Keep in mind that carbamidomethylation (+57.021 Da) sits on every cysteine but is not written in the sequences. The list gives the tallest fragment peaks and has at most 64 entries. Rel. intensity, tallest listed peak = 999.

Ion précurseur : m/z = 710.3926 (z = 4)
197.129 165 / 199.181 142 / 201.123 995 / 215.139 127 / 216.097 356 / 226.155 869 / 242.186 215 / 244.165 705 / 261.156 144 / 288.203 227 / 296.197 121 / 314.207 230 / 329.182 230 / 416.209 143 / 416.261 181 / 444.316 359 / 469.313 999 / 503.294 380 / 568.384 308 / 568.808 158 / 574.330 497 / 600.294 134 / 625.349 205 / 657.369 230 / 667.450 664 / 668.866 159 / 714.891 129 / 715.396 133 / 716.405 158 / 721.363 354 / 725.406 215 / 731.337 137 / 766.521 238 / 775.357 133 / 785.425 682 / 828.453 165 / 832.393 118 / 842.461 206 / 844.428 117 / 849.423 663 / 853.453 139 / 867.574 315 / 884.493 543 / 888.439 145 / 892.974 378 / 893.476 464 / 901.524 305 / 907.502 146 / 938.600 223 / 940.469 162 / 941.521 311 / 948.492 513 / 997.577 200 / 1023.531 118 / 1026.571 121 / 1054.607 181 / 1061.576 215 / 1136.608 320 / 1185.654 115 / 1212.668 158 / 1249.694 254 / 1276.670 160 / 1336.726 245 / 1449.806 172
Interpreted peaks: 201.123 b2 | 785.425 y7-CH4SO | 849.423 y7 | 884.493 y16-H2O(2+) | 948.492 y8 | 574.330 y5 | 503.294 y4 | 721.363 y6 | 1336.726 b12 | 314.207 b3 | 329.182 int. ISQ | 657.369 y6-CH4SO | 288.203 y2 | 725.406 b13(2+) | 1061.576 y9 | 842.461 y22(3+) | 997.577 y9-CH4SO | 416.261 y3 | 1449.806 b13 | 1276.670 y11 | 668.866 b12(2+) | 716.405 b13-H2O(2+) | 1212.668 y11-CH4SO | 416.209 y7-H2O(2+) | 296.197 b3-H2O | 832.393 y7-NH3
Assignment: SILTQPHLYSPVLISQLVQM[Oxidation]ASQLR
Probability: 99%
Modifications: oxidation on M20 | Elemental formula: C127H212N34O37S | Monoisotopic mass: 2837.5473 Da | Precursor error: -2.1 ppm | Matched intensity: 44% | Cleavages seen: 13 of 24 | Residues the ladder does not order: S1-I2, T4-V12, S15-Q16, L24-R25

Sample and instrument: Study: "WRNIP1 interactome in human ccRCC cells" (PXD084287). Sample species: Homo sapiens. Sample details: strain: 786-O; material: cell lysate immunoprecipitate; health: clear cell renal cell carcinoma; treatment: MG132; time: 6 h; extract: anti-WRNIP1 immunoprecipitation. The peptides come from proteins digested with trypsin. Mass spectrometer: Q Exactive HF. Fragmentation method: HCD.